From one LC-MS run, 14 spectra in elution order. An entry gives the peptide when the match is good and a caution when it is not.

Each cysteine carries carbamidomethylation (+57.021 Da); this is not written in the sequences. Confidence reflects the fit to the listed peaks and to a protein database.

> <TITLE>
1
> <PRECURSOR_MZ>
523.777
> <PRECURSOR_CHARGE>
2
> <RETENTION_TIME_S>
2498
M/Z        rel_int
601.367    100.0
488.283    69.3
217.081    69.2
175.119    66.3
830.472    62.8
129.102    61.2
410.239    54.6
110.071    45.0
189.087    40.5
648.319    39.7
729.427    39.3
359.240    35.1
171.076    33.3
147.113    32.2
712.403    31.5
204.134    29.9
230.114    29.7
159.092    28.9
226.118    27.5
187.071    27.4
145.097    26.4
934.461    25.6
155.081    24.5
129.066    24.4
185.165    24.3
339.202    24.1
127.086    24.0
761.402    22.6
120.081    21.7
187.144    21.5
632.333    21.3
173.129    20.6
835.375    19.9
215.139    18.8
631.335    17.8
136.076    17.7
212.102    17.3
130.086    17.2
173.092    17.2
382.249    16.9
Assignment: TDTQLEALR (confidence 99%)
PTMs: none
Elemental formula: C43H75N13O17
Bond coverage: 6 of 8
Order taken from the database: T1-D2, A7-L8
Peak assignments: 175.12 -> y1 | 189.09 -> a2 | 217.08 -> b2 | 359.24 -> y3 | 488.28 -> y4 | 601.37 -> y5 | 712.40 -> y6-NH3 | 729.43 -> y6 | 830.47 -> y7

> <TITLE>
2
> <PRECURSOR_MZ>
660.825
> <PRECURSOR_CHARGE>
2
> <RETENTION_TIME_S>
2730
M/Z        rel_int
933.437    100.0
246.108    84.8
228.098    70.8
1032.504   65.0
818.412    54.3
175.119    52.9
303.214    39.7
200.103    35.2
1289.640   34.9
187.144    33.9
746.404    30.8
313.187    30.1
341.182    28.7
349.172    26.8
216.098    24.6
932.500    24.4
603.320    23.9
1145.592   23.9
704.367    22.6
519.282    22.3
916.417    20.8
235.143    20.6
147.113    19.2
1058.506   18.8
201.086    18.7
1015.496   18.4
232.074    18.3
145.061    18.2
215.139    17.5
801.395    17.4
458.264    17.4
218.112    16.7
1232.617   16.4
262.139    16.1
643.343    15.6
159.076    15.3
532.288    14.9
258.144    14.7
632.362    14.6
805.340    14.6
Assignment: YVAEGPTDAELR (confidence 90%)
PTMs: none
Elemental formula: C57H89N15O21
Bond coverage: 5 of 11
Order taken from the database: Y1-V2, A3-G5, D8-L11
Peak assignments: 175.12 -> y1 | 235.14 -> a2 | 603.32 -> y5 | 704.37 -> y6 | 801.40 -> y7 | 1058.51 -> y10
Likely co-fragmented peptide: NEM[Oxidation]SVNIGISDK, 2+, precursor 661.82. Ions: 147.11 -> y1 | 262.14 -> y2 | 349.17 -> y3 | 632.36 -> y6 | 746.40 -> y7 | 932.50 -> y9

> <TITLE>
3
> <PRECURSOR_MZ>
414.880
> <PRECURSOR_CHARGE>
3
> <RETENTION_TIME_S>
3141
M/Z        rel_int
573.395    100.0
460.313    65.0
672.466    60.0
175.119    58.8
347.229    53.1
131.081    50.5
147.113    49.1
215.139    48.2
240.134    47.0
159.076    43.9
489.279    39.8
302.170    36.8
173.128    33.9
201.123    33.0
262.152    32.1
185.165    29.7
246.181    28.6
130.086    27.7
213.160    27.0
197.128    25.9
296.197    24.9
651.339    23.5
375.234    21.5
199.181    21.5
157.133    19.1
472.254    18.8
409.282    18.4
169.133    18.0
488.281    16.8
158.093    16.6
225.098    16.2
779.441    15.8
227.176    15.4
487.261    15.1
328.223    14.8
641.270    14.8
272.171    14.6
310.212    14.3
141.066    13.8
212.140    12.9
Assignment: MSHLDGLNLSR (confidence 99%)
PTMs: none
Elemental formula: C51H87N17O17S
Bond coverage: 5 of 10
Order taken from the database: M1-G6
Peak assignments: 158.09 -> y1-NH3 | 175.12 -> y1 | 262.15 -> y2 | 375.23 -> y3 | 472.25 -> y4-NH3 | 489.28 -> y4 | 641.27 -> b6
Likely co-fragmented peptide: GTVLITVK, 2+, precursor 415.77. Ions: 147.11 -> y1 | 159.08 -> b2 | 246.18 -> y2 | 347.23 -> y3 | 460.31 -> y4 | 573.40 -> y5 | 672.47 -> y6

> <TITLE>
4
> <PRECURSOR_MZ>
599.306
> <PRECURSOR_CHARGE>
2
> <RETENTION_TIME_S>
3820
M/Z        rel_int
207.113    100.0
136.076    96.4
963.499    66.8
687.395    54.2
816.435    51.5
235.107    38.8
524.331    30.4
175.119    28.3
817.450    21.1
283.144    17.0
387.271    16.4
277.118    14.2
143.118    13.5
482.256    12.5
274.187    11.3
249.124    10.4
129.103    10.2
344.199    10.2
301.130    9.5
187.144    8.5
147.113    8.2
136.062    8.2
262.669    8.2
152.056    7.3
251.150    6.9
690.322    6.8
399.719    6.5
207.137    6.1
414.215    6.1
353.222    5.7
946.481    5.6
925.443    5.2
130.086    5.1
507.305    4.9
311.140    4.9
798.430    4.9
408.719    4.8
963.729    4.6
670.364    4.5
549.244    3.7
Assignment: AYFEYHLVR (confidence 99%)
PTMs: none
Elemental formula: C58H80N14O14
Bond coverage: 7 of 8
Order taken from the database: A1-Y2
Peak assignments: 136.08 -> imm Y | 175.12 -> y1 | 207.11 -> a2 | 235.11 -> b2 | 249.12 -> FE-CO internal | 251.15 -> HL internal | 262.67 -> y4^2 | 274.19 -> y2 | 277.12 -> FE internal | 283.14 -> YF-CO internal | 301.13 -> YH internal | 311.14 -> YF internal | 344.20 -> y5^2 | 387.27 -> y3 | 399.72 -> y6-H2O^2 | 408.72 -> y6^2 | 414.22 -> YHL internal | 482.26 -> y7^2 | 507.31 -> y4-NH3 | 524.33 -> y4 | 670.36 -> y5-NH3 | 687.40 -> y5 | 798.43 -> y6-H2O | 816.44 -> y6 | 946.48 -> y7-NH3 | 963.50 -> y7

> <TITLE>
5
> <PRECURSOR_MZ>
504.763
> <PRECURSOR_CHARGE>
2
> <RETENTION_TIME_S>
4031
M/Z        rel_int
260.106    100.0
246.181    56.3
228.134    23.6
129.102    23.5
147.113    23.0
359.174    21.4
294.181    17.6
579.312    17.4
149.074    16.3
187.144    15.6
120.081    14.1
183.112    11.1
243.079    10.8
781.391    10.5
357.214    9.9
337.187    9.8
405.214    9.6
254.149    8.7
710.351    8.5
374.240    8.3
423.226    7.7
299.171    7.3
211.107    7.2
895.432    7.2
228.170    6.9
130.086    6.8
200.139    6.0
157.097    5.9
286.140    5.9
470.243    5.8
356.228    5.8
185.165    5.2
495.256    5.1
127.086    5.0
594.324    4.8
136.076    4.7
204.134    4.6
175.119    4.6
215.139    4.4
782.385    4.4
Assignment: LNAMGVEFK (confidence 99%)
PTMs: none
Elemental formula: C45H73N11O13S
Bond coverage: 7 of 8
Order taken from the database: G5-V6
Peak assignments: 120.08 -> imm F | 129.10 -> y1-H2O | 130.09 -> y1-NH3 | 147.11 -> y1 | 200.14 -> a2 | 211.11 -> b2-NH3 | 228.13 -> b2 | 260.11 -> AMG internal | 286.14 -> GVE internal | 294.18 -> y2 | 299.17 -> b3 | 359.17 -> AMGV internal | 405.21 -> y3-H2O | 423.23 -> y3 | 579.31 -> y5 | 710.35 -> y6 | 781.39 -> y7 | 895.43 -> y8

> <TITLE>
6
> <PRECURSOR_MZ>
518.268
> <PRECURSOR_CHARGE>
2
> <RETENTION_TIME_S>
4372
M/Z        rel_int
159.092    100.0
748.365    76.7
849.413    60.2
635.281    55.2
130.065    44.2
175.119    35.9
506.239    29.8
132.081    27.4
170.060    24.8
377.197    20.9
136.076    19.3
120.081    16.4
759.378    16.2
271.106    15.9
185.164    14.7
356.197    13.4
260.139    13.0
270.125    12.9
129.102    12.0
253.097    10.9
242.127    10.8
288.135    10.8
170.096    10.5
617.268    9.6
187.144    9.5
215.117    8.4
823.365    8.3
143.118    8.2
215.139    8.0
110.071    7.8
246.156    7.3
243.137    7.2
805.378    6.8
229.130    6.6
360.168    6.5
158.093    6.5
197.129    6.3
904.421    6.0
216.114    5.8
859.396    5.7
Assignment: VLSWM[Oxidation]IDR (confidence 90%)
PTMs: oxidation on M5
Elemental formula: C46H74N12O13S
Bond coverage: 2 of 7
Order taken from the database: V1-L2, S3-D7
Peak assignments: 158.09 -> y1-NH3 | 159.09 -> imm W | 175.12 -> y1 | 185.16 -> a2 | 360.17 -> y5-NH3^2 | 759.38 -> y6-CH4SO | 805.38 -> y6-H2O | 823.37 -> y6
Likely co-fragmented peptide: WTIEEMAR, 2+, precursor 518.25. Ions: 246.16 -> y2 | 288.14 -> b2 | 377.20 -> y3 | 506.24 -> y4 | 635.28 -> y5 | 748.37 -> y6 | 849.41 -> y7

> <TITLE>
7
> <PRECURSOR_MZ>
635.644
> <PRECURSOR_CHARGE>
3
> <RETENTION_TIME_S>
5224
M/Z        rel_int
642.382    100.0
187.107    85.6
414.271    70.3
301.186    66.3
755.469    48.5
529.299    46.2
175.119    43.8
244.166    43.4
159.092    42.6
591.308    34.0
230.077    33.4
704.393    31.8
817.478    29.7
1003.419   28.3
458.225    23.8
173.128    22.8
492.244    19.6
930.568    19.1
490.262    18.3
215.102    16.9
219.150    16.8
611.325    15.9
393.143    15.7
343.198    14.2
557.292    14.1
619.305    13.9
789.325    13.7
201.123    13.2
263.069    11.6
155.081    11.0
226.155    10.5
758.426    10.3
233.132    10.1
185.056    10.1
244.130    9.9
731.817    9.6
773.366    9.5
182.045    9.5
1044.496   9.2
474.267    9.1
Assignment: DVKDVTDDDM[Oxidation]ILDIGPK (confidence 99%)
PTMs: oxidation on M10
Elemental formula: C80H133N19O32S
Bond coverage: 12 of 16
Order taken from the database: D1-V2, T6-D7, P16-K17
Peak assignments: 155.08 -> GP internal | 173.13 -> VT-CO internal | 187.11 -> a2 | 201.12 -> VT internal | 215.10 -> b2 | 226.16 -> y2-H2O | 244.13 -> KD internal | 244.17 -> y2 | 263.07 -> DM[Oxidation] internal | 301.19 -> y3 | 343.20 -> b3 | 414.27 -> y4 | 458.23 -> b4 | 529.30 -> y5 | 557.29 -> b5 | 642.38 -> y6 | 755.47 -> y7 | 773.37 -> b7 | 1003.42 -> b9

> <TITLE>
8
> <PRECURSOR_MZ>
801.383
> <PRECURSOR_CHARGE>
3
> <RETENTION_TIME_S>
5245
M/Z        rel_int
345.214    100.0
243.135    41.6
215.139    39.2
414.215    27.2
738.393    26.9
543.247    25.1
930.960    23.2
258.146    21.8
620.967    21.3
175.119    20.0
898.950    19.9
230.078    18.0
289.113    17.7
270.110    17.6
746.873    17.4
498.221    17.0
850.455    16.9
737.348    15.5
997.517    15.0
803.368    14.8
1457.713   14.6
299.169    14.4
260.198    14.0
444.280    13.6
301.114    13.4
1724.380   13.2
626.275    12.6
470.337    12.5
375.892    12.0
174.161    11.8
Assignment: LEDNAPM[Oxidation]SAGGFAQFYDKVPTK (confidence 90%)
PTMs: oxidation on M7
Elemental formula: C107H160N26O35S
Bond coverage: 6 of 21
Order taken from the database: L1-E2, D3-A5, P6-Q14, Y16-K18, P20-K22
Peak assignments: 215.14 -> a2 | 243.14 -> b2 | 301.11 -> DNA internal | 345.21 -> y3 | 444.28 -> y4 | 543.25 -> b5 | 850.46 -> y7 | 997.52 -> y8

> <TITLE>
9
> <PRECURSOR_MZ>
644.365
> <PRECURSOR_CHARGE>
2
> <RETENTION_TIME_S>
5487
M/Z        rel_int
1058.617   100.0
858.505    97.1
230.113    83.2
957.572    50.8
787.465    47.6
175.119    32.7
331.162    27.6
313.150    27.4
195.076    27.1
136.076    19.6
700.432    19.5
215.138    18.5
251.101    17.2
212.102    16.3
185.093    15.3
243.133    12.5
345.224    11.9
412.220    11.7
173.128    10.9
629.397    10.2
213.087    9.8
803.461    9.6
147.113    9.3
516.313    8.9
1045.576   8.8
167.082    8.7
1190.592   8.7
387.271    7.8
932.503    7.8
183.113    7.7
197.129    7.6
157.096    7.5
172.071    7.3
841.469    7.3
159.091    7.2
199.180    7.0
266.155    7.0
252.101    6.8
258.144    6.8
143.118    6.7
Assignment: TQTVASALEVLR (confidence 99%)
PTMs: none
Elemental formula: C55H98N16O19
Bond coverage: 9 of 11
Order taken from the database: T1-Q2, V10-L11
Peak assignments: 175.12 -> y1 | 212.10 -> b2-H2O | 213.09 -> b2-NH3 | 215.14 -> LE-CO internal | 230.11 -> b2 | 243.13 -> LE internal | 258.14 -> VAS internal | 313.15 -> b3-H2O | 331.16 -> b3 | 387.27 -> y3 | 412.22 -> b4-H2O | 516.31 -> y4 | 629.40 -> y5 | 700.43 -> y6 | 787.47 -> y7 | 841.47 -> y8-NH3 | 858.51 -> y8 | 957.57 -> y9 | 1058.62 -> y10

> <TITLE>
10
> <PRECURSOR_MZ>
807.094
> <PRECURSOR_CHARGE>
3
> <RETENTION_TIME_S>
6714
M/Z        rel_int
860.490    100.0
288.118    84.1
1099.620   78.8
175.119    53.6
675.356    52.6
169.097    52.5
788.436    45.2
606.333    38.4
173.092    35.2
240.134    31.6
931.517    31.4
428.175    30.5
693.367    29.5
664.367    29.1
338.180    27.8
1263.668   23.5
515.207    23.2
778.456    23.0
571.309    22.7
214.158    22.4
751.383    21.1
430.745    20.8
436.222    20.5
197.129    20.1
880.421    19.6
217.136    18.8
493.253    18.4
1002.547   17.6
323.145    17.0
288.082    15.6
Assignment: HANIGISLPGSGESPAAPVFVDGVK (confidence 90%)
PTMs: none
Elemental formula: C108H171N29O34
Bond coverage: 10 of 24
Order taken from the database: H1-N3, L8-S14, P18-V19, F20-K25
Peak assignments: 169.10 -> PA internal | 197.13 -> PV internal | 240.13 -> PAA internal | 323.15 -> b3 | 338.18 -> b7-H2O^2 | 428.18 -> PGSGE internal | 430.75 -> y8^2 | 436.22 -> b4 | 493.25 -> b5 | 515.21 -> PGSGES internal | 606.33 -> b6 | 664.37 -> y6 | 675.36 -> b7-H2O | 693.37 -> b7 | 788.44 -> b8-H2O | 860.49 -> y8 | 931.52 -> y9 | 1002.55 -> y10 | 1099.62 -> y11

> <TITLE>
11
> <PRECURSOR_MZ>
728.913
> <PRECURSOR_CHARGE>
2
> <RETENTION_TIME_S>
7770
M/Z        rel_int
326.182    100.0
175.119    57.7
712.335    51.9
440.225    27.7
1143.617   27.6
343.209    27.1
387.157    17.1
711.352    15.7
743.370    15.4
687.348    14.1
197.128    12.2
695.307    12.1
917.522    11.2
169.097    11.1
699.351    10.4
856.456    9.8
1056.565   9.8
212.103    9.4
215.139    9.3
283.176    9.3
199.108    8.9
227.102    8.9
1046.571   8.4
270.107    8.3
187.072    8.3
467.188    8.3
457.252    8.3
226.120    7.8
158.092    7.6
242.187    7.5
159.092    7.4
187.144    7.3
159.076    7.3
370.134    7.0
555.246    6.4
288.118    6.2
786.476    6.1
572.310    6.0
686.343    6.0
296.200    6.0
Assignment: LTVPEMTALVGGLR (confidence 90%)
PTMs: none
Elemental formula: C64H113N17O19S
Bond coverage: 6 of 13
Order taken from the database: L1-T2, T7-L13
Peak assignments: 158.09 -> y1-NH3 | 175.12 -> y1 | 187.14 -> a2 | 197.13 -> b2-H2O | 215.14 -> b2 | 296.20 -> b3-H2O | 572.31 -> y11^2 | 786.48 -> y8 | 917.52 -> y9 | 1046.57 -> y10 | 1143.62 -> y11

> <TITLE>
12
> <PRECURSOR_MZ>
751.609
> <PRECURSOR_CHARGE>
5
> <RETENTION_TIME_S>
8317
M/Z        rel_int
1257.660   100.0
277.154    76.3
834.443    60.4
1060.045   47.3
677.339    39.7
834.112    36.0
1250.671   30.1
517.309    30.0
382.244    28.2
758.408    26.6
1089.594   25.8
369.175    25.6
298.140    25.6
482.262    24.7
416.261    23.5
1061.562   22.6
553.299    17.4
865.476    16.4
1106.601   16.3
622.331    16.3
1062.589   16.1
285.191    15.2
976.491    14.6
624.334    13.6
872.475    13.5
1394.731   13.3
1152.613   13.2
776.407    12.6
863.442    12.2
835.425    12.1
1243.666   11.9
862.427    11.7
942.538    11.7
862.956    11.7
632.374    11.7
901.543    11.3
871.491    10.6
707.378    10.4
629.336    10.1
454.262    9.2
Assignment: LYLPAEALAAAGIPVGKPYDVIHHPAIAEVCTGIAR (confidence 90%)
PTMs: only the fixed ones
Elemental formula: C172H273N45O47S
Bond coverage: 17 of 35
Order taken from the database: L1-Y2, L3-A7, A10-I13, P14-V15, G16-K17, P18-D20, V21-H23, A28-E29, G33-R36
Peak assignments: 277.15 -> b2 | 285.19 -> VGK internal | 298.14 -> PAE internal | 369.18 -> PAEA internal | 382.24 -> PVGK internal | 416.26 -> y4 | 482.26 -> PAEAL internal | 517.31 -> y5 | 553.30 -> PAEALA internal | 629.34 -> y12^2 | 677.34 -> y6 | 758.41 -> b7 | 776.41 -> y7 | 834.11 -> y23^3 | 834.44 -> y23^3 M+1 | 865.48 -> b25^3 | 871.49 -> b8 | 872.48 -> y16^2 | 942.54 -> b9 | 976.49 -> y9 | 1060.05 -> y19^2 | 1089.59 -> y10 | 1152.61 -> y21^2 | 1250.67 -> y23^2 | 1257.66 -> y12 | 1394.73 -> y13

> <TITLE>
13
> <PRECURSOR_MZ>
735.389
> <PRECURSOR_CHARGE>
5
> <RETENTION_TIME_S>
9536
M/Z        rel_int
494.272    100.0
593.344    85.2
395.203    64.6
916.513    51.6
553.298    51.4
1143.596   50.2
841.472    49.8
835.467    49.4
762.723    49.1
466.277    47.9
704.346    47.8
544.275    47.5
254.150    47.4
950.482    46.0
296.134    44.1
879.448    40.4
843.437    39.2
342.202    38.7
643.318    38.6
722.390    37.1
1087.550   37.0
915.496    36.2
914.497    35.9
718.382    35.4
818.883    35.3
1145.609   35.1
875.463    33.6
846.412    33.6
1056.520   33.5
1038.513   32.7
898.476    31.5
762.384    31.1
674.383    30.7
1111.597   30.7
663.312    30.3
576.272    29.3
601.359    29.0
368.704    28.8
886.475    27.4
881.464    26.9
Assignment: IEVVASHVPVGLGEPLFDKLDADIAHAMM[Oxidation]GINAVK (confidence 60%); or IEVVASHVPVGLGEPLFDKLDADIAHAM[Oxidation]MGINAVK (confidence 25%)
Too few site-determining ions to place the modification firmly.
Peak assignments (first sequence): 254.15 -> PVG internal | 296.13 -> ASH internal | 342.20 -> b3 | 368.70 -> b7^2 | 395.20 -> VASH internal | 544.28 -> y10^2 | 553.30 -> PVGLGE internal | 601.36 -> y6 | 718.38 -> b7-H2O | 762.72 -> y21^3 | 835.47 -> b8 | 843.44 -> y16^2 | 879.45 -> y8 | 881.46 -> y25^3 | 898.48 -> y17-H2O^2 | 914.50 -> b9-H2O | 915.50 -> b9-H2O M+1 | 950.48 -> y9 | 1038.51 -> y19^2 | 1087.55 -> y10 | 1143.60 -> y21^2

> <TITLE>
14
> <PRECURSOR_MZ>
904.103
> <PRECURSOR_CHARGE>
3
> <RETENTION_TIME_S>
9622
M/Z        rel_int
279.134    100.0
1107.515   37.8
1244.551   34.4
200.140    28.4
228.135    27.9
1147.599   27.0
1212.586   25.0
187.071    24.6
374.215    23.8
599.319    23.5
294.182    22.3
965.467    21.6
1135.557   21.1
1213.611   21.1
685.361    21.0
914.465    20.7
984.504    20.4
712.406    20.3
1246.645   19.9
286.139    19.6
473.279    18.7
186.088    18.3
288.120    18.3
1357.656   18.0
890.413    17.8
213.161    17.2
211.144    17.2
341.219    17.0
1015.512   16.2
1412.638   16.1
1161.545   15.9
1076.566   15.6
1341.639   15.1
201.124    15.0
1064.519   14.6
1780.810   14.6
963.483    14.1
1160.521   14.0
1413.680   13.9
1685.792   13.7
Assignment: ALEGAGFATIYCVLHGFEGDLDAQR (confidence 60%)
Peak assignments: 374.22 -> y3 | 890.41 -> y15^2 | 1107.52 -> y10 | 1161.55 -> y21-H2O^2 | 1244.55 -> y11 | 1357.66 -> y12

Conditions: Organism of origin: Cupriavidus metallidurans CH34. Experimental condition: medium: Tris-buffered mineral salt medium with sodium gluconate. Proteolysis was carried out with trypsin. Run on Orbitrap Exploris 480, fragmented with HCD.